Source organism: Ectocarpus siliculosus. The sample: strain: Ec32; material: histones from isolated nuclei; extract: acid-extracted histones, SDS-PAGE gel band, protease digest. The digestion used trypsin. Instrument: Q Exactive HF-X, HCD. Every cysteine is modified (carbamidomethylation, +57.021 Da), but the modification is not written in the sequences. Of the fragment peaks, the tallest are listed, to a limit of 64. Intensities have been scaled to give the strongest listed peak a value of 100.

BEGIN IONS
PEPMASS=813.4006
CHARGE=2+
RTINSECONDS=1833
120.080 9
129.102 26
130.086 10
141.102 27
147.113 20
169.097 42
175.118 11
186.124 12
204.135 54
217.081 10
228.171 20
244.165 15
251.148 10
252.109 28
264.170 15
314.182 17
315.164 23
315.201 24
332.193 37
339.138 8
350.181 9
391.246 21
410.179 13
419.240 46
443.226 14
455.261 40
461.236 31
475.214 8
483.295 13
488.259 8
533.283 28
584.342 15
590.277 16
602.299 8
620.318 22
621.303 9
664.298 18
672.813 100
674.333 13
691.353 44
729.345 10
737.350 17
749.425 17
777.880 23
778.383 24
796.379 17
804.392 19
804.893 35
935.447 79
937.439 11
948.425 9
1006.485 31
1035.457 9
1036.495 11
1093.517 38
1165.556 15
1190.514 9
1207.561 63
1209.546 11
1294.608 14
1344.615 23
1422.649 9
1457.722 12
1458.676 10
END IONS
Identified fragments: y1 (147.113) | y2 (204.135) | y3 (332.193) | y4 (461.236) | y5 (590.277) | y6 (737.350) | y8 (935.447) | y9 (1006.485) | y10 (1093.517) | y11 (1207.561) | y12 (1344.615) | y12(2+) (672.813) | y14(2+) (777.880) | b2 (169.097) | b4 (419.240) | b5 (533.283) | b6 (620.318) | b7 (691.353) | b11 (1165.556) | b12 (1294.608) | y1-H2O (129.102) | y1-NH3 (130.086) | y2-H2O (186.124) | y3-H2O (314.182) | y3-NH3 (315.164) | y4-H2O (443.226) | y12-NH3(2+) (664.298) | b3-H2O (264.170) | b7-NH3 (674.333) | a2 (141.102) | a4 (391.246) | precursor-H2O(2+) (804.392) | precursor-NH3(2+) (804.893) | int(IH) (251.148) | int(HN) (252.109) | int(HNSA) (410.179) | immonium F (120.080) | y14(2+) 13C (778.383)
Peptide call: APIHNSAPTFEEQGK
Estimated probability: 99%
Mods: none | Error: +1.3 ppm | Explained intensity: 76% | Cleavages seen: 13 of 14 | Organism: Ectocarpus siliculosus | Order not fixed by the main ion series: P8-T9